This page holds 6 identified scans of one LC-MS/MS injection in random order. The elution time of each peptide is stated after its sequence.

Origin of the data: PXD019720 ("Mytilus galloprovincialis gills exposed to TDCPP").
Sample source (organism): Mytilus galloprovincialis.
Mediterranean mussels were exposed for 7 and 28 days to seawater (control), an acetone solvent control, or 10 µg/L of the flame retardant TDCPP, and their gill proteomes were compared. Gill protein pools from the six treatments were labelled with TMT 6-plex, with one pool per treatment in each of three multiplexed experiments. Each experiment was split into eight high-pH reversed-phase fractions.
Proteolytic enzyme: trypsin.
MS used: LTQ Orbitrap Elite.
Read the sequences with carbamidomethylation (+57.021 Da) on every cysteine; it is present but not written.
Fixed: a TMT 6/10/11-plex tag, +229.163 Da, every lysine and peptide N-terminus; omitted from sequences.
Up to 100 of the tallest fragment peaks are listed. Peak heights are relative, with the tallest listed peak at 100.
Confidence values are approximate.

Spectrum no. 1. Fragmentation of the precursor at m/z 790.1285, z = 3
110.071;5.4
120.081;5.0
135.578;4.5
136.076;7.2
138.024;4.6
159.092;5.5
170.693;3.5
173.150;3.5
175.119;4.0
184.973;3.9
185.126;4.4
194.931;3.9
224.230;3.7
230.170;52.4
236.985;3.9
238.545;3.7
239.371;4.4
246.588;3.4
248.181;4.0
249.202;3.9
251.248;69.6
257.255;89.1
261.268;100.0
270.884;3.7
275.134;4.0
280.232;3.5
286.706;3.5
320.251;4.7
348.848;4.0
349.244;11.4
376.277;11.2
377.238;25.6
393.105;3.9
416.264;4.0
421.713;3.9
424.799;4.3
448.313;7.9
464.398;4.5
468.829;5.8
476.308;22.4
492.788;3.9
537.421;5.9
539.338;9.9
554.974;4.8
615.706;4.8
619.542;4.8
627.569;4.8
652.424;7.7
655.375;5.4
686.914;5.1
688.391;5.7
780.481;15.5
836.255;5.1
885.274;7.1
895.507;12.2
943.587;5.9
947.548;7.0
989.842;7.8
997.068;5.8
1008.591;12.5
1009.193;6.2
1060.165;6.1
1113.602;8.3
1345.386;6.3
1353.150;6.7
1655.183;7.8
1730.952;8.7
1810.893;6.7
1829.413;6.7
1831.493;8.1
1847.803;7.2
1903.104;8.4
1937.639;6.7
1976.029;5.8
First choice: FVPDDKTVLDQLYK (confidence 0.99)
Peak labels: 230.170 = cleaved tag, 377.238 = b1, 476.308 = b2, 780.481 = y4, 1008.591 = y6, 895.507 = y5, 349.244 = a1, 376.277 = y1, 539.338 = y2, 448.313 = a2, 652.424 = y3, 136.076 = imm Y, 688.391 = b4, 120.081 = imm F
Elution time: 165.8 minutes

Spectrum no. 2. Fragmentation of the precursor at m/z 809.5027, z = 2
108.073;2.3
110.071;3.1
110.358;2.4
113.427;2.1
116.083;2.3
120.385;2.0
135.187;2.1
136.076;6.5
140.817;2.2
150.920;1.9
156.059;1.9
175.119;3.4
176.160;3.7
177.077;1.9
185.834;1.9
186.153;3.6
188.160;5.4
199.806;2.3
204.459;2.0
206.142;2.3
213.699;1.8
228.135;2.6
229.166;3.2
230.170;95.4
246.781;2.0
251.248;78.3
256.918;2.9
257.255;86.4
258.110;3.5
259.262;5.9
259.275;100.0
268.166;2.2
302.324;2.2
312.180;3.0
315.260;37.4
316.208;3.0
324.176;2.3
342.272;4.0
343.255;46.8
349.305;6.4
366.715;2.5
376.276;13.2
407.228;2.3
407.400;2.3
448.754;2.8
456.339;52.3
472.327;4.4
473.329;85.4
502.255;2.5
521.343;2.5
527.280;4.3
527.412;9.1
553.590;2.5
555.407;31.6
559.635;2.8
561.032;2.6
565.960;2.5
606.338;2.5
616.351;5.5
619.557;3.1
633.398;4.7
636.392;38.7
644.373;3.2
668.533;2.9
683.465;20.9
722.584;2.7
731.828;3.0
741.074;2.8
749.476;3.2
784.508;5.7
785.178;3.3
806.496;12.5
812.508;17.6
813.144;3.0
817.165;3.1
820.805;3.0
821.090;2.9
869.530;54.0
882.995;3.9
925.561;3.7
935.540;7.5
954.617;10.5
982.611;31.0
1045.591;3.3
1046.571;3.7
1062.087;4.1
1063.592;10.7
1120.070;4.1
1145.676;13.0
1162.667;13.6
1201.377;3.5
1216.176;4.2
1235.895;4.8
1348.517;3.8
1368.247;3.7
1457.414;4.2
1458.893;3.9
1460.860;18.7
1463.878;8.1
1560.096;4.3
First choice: ILVQEGIYPK (confidence 0.99)
Peak labels: 230.170 = cleaved tag, 473.329 = y2, 869.530 = b6, 456.339 = b2, 343.255 = b1, 636.392 = y3, 315.260 = a1, 555.407 = b3, 982.611 = b7, 683.465 = b4, 812.508 = b5, 1162.667 = y8, 376.276 = y1, 1145.676 = b8, 806.496 = y5, 1063.592 = y7, 954.617 = a7, 527.412 = a3, 935.540 = y6, 136.076 = imm Y, 784.508 = a5, 1046.571 = y7-NH3, 258.110 = int. QE, 1045.591 = y7-H2O, 749.476 = y4, 228.135 = int. VQ
Elution time: 141.5 minutes

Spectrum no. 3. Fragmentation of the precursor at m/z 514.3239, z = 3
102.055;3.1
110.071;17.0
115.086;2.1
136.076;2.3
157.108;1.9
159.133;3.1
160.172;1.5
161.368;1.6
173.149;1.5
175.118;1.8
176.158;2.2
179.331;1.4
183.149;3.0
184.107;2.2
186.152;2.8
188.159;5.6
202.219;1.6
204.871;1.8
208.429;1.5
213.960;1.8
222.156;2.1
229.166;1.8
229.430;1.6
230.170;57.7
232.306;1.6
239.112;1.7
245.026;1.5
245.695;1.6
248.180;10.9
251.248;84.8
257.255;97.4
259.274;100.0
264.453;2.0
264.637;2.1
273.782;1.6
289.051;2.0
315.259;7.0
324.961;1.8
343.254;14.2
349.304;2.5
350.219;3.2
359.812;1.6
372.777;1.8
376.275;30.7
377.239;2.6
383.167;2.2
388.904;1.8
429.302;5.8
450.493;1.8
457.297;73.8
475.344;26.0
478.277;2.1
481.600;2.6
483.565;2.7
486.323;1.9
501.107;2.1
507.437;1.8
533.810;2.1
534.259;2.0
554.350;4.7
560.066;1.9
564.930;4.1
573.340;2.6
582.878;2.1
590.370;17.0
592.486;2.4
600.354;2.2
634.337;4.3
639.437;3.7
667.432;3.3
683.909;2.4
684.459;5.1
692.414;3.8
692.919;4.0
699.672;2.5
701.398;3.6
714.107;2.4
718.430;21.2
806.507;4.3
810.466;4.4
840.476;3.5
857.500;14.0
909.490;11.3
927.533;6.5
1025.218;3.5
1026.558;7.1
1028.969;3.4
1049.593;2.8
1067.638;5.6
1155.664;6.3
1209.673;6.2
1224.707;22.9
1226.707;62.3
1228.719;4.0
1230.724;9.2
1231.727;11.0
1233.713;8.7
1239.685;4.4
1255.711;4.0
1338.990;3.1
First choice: LNPIRQDVK (confidence 0.99)
Peak labels: 457.297 = b2, 230.170 = cleaved tag, 376.275 = y1, 475.344 = y2, 718.430 = y4, 590.370 = y3, 343.254 = b1, 857.500 = y5-NH3, 315.259 = a1, 429.302 = a2, 1067.638 = y7-NH3, 554.350 = b3, 806.507 = b5-NH3, 639.437 = a4, 701.398 = y4-NH3, 667.432 = b4, 1049.593 = b7-NH3, 573.340 = y3-NH3, 533.810 = b7²⁺
Elution time: 81.1 minutes

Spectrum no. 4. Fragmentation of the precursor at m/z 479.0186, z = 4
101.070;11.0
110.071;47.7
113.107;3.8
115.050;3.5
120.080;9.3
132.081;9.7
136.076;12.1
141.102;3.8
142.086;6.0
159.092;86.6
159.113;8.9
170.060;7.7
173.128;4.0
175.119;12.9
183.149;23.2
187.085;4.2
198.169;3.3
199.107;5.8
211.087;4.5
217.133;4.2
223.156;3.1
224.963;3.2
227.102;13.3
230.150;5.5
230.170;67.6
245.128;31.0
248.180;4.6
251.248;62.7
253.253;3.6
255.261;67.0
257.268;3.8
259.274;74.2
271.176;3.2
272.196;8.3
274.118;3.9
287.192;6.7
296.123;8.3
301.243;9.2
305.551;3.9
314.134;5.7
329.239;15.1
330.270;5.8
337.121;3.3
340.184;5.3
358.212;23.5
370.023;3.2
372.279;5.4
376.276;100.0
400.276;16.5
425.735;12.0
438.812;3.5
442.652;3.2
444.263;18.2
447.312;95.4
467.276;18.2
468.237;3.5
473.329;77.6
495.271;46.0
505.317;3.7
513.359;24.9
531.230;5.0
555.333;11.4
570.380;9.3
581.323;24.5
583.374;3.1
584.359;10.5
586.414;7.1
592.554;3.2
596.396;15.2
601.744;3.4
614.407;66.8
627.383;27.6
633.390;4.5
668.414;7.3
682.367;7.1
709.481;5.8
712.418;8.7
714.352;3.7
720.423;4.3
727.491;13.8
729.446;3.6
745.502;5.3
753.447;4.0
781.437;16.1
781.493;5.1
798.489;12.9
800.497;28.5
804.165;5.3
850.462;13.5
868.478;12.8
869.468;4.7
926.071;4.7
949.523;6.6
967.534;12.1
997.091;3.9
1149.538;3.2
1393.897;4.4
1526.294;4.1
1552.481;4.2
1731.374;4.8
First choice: VDHTVSVPESWAK (confidence 0.99)
Peak labels: 376.276 = y1, 447.312 = y2, 159.092 = imm W, 230.170 = cleaved tag, 110.071 = imm H, 581.323 = b3, 444.263 = b2, 781.437 = b5, 329.239 = b1, 850.462 = b6-H2O, 868.478 = b6, 967.534 = b7, 425.735 = b6-H2O²⁺, 301.243 = a1, 296.123 = int. PES-H2O, 682.367 = b4, 949.523 = b7-H2O, 314.134 = int. PES, 633.390 = y3, 720.423 = y4, 753.447 = a5
Elution time: 111.6 minutes

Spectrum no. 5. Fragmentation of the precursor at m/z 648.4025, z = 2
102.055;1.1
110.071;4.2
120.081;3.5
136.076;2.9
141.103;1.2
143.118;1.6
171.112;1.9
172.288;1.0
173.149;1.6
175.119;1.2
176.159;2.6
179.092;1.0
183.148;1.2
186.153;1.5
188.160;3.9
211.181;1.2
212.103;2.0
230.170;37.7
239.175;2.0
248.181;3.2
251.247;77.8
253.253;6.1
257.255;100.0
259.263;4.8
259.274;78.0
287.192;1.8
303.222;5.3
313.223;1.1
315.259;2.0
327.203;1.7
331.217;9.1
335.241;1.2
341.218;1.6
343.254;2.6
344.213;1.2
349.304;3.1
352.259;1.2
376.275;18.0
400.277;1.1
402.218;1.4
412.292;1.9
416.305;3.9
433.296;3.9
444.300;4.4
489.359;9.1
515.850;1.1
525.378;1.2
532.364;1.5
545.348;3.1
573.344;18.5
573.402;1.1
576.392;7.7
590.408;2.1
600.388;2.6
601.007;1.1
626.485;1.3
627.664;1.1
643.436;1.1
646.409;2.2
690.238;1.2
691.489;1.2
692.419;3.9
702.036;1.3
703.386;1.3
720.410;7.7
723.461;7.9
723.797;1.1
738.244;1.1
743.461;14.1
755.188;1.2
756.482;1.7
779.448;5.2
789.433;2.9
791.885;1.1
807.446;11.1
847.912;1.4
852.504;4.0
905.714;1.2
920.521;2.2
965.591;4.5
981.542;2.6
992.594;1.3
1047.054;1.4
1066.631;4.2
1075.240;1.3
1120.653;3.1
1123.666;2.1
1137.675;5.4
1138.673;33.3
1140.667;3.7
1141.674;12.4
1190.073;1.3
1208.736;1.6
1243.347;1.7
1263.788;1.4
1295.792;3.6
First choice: TLEFSIK (confidence 0.98)
Peak labels: 230.170 = cleaved tag, 573.344 = b3, 376.275 = y1, 807.446 = b5, 331.217 = b1, 489.359 = y2, 723.461 = y4, 720.410 = b4, 576.392 = y3, 303.222 = a1, 779.448 = a5, 965.591 = y6, 444.300 = b2, 852.504 = y5, 692.419 = a4, 416.305 = a2, 1295.792 = precursor, 120.081 = imm F, 545.348 = a3, 789.433 = b5-H2O, 920.521 = b6, 102.055 = imm E
Elution time: 135.9 minutes

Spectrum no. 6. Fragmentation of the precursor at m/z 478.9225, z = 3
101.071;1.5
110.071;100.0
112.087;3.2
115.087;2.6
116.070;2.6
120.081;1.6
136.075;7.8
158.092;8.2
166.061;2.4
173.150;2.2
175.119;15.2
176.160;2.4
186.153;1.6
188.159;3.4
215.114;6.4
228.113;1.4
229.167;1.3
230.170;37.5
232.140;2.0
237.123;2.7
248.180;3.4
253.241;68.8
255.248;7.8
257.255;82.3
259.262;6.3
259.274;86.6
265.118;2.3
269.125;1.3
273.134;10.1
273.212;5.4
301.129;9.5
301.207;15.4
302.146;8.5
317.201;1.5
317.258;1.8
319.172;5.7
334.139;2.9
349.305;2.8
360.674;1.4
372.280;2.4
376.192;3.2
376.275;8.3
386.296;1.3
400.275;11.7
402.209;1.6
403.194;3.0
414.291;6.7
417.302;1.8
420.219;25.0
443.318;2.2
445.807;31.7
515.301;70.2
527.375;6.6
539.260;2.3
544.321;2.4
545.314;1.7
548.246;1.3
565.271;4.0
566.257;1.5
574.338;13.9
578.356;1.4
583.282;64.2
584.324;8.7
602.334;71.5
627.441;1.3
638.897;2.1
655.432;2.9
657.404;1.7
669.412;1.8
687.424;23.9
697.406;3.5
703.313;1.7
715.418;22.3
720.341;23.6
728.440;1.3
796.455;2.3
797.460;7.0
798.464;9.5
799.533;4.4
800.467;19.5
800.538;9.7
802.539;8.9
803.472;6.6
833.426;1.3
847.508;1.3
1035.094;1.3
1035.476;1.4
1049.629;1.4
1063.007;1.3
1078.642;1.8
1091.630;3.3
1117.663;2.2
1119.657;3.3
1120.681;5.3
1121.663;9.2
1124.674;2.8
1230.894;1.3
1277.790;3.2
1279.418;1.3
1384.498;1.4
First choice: AVDSIHYTSGR (confidence 0.99)
Peak labels: 110.071 = imm H, 602.334 = b4, 515.301 = b3, 583.282 = y5, 230.170 = cleaved tag, 420.219 = y4, 687.424 = a5, 720.341 = y6, 715.418 = b5, 301.207 = b1, 175.119 = y1, 574.338 = a4, 400.275 = b2, 273.134 = int. HY-CO, 301.129 = int. HY, 584.324 = b4-H2O, 302.146 = y3-NH3, 158.092 = y1-NH3, 136.075 = imm Y, 215.114 = y2-NH3, 319.172 = y3, 273.212 = a1, 565.271 = y5-H2O, 697.406 = b5-H2O, 112.087 = imm R-NH3, 403.194 = y4-NH3, 237.123 = int. YT-CO, 372.280 = a2, 265.118 = int. YT, 232.140 = y2, 703.313 = y6-NH3, 402.209 = y4-H2O, 566.257 = y5-NH3, 1035.476 = y9, 360.674 = y6²⁺, 833.426 = y7
Elution time: 58.0 minutes